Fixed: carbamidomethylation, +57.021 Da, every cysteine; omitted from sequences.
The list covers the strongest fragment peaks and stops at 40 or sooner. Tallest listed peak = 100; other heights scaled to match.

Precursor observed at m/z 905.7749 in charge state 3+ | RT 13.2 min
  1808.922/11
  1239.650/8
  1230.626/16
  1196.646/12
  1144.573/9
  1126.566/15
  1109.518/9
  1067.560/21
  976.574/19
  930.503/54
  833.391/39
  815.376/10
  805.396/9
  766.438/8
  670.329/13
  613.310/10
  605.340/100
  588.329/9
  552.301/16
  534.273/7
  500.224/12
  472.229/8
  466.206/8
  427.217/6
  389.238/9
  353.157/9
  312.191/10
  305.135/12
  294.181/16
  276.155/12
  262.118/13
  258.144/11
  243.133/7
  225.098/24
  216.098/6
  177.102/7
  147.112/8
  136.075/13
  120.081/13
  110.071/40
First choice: AAIELPSLEVLSDQEEDREQCGVK
Probability: 0.60
Lower-ranked matches: -
Neutral mass: 2714.303 Da
Marked peaks: y1 = 147.112 | y19++ = 1109.518

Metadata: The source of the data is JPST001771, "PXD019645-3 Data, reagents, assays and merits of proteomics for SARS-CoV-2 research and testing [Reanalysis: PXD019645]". Recorded for this sample: material: cells. Digested with trypsin. The spectra were recorded on Orbitrap Fusion Lumos.